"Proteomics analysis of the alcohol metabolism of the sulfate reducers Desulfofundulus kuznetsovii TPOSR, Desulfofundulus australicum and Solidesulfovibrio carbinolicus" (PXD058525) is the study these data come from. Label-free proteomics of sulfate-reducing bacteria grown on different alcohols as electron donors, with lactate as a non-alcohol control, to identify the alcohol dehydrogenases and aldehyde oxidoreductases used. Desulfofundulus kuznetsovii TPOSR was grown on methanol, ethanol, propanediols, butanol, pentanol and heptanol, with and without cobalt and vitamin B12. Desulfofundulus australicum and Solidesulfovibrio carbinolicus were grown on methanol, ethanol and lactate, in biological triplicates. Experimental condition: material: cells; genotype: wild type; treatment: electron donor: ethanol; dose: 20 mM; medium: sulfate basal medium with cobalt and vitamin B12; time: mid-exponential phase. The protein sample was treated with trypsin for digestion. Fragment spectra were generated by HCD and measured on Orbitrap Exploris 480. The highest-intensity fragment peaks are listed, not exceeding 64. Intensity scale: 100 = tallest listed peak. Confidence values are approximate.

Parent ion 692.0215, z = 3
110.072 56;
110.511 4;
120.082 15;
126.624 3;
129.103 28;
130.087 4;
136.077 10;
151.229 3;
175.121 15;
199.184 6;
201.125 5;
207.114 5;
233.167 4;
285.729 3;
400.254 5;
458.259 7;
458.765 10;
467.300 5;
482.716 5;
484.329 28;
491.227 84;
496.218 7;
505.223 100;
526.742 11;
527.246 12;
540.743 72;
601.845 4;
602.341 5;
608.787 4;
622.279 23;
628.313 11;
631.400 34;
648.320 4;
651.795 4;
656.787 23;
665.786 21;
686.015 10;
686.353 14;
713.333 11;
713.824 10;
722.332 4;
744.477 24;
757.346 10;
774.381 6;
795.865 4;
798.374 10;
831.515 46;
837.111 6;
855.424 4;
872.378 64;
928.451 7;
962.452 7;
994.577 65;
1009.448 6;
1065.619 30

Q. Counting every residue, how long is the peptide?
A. Residue count: 18.

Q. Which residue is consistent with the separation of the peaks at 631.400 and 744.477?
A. Spacing 113.077 -> leucine or isoleucine (L/I), residue mass 113.084.

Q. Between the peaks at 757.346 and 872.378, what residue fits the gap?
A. It works out to 115.032, which fits aspartate (D) (residue mass 115.027).

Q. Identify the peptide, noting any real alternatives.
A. AGIRDDEDHAYSLFPVLR (secure, 99%)

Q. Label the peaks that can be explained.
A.
mz,ion
505.22,b9^2
540.74,b10^2
994.58,y8
872.38,b8
110.07,immonium H
831.52,y7
631.40,y5
1065.62,y9
484.33,y4
744.48,y6
656.79,b12-H2O^2
622.28,b11^2
665.79,b12^2
175.12,y1
120.08,immonium F
686.35,precursor-NH3^3
713.33,b13-H2O^2
628.31,b6
713.82,b13-NH3^2
136.08,immonium Y
757.35,b7
686.02,precursor-H2O^3
496.22,b9-H2O^2
1009.45,b9
201.13,SL internal
467.30,y4-NH3
795.87,b14^2
722.33,b13^2
601.85,y10^2

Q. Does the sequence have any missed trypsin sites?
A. The chain stayed uncut after R4, which makes 1.